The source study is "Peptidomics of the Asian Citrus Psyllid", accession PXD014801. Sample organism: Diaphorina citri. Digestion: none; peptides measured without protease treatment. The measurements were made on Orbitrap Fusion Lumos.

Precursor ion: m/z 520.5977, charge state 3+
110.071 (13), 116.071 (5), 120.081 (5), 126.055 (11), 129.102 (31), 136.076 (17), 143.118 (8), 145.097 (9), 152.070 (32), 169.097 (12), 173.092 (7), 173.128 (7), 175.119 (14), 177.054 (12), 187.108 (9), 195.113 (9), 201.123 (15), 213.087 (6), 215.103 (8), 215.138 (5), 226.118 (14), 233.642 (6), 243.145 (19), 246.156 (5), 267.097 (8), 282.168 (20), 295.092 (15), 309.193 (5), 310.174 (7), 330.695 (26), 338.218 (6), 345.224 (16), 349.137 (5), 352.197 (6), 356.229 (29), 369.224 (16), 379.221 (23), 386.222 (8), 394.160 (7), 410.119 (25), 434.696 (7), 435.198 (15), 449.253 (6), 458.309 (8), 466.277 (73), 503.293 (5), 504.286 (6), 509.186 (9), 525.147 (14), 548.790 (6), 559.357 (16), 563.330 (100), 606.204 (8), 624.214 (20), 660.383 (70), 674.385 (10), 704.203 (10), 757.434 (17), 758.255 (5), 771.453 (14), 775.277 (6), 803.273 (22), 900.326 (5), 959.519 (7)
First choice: ATYQHSTPDTLVAR [99%]
Modifications: none | Elemental formula: C67H106N20O23 | Precursor error: -1.7 ppm | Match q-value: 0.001 | Precursor neutral mass: 1558.771 Da
Annotation:
110.071 13 imm. H
116.071 5 unknown
120.081 5 unknown
126.055 11 unknown
129.102 31 unknown
136.076 17 imm. Y
143.118 8 unknown
145.097 9 a_2
152.070 32 unknown
169.097 12 unknown
173.092 7 b_2
173.128 7 unknown
175.119 14 y_1
177.054 12 unknown
187.108 9 unknown
195.113 9 unknown
201.123 15 unknown
213.087 6 unknown
215.103 8 unknown
215.138 5 unknown
226.118 14 unknown
233.642 6 unknown
243.145 19 unknown
246.156 5 y_2
267.097 8 unknown
282.168 20 unknown
295.092 15 unknown
309.193 5 unknown
310.174 7 unknown
330.695 26 unknown
338.218 6 unknown
345.224 16 y_3
349.137 5 unknown
352.197 6 unknown
356.229 29 unknown
369.224 16 unknown
379.221 23 unknown
386.222 8 y_7 2+
394.160 7 unknown
410.119 25 unknown
434.696 7 unknown
435.198 15 b_8-NH3 2+
449.253 6 unknown
458.309 8 y_4
466.277 73 unknown
503.293 5 unknown
504.286 6 unknown
509.186 9 unknown
525.147 14 unknown
548.790 6 y_10 2+
559.357 16 y_5
563.330 100 unknown
606.204 8 unknown
624.214 20 unknown
660.383 70 unknown
674.385 10 y_6
704.203 10 unknown
757.434 17 unknown
758.255 5 unknown
771.453 14 unknown
775.277 6 unknown
803.273 22 unknown
900.326 5 unknown
959.519 7 y_9